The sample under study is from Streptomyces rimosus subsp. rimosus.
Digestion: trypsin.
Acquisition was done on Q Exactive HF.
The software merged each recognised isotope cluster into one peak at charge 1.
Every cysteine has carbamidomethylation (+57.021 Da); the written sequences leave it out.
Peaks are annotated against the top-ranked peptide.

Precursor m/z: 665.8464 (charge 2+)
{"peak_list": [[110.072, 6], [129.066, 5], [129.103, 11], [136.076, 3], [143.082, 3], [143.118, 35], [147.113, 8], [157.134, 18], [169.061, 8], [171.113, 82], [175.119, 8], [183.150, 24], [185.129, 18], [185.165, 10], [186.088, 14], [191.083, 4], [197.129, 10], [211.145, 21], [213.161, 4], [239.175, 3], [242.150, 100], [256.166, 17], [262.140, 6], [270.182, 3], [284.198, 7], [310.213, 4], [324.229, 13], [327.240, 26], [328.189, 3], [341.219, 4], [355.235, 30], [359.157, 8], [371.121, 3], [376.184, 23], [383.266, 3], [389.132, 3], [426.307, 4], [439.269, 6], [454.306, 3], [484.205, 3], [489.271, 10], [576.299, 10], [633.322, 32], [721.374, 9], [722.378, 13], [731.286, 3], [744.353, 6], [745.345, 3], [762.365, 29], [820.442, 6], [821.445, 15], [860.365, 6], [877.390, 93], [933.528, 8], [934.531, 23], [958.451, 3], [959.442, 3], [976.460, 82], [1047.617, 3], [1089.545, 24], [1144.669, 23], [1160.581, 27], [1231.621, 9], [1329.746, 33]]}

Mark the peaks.
147.113 y1 +K | 262.140 y2 +D | 376.184 y3 +N | 489.271 y4 +L | 576.299 y5 +S | 633.322 y6 +G | 762.365 y7 +E | 877.390 y8 +D | 976.460 y9 +V | 1089.545 y10 +L | 1160.581 y11 +A | 1231.621 y12 +A | 171.113 b2 +VA | 242.150 b3 +A | 355.235 b4 +L | 454.306 b5 +V | 129.103 y1-H2O | 359.157 y3-NH3 | 744.353 y7-H2O | 745.345 y7-NH3 | 860.365 y8-NH3 | 958.451 y9-H2O | 959.442 y9-NH3 | 143.118 a2 | 327.240 a4 | 426.307 a5 | 143.082 internal-AA | 157.134 internal-AL-CO | 185.129 internal-AL | 185.165 internal-LV-CO | 213.161 internal-LV | 256.166 internal-AAL | 284.198 internal-ALV | 328.189 internal-LVD | 389.132 internal-DEGS

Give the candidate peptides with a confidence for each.
1) VAALVDEGSLNDK 99%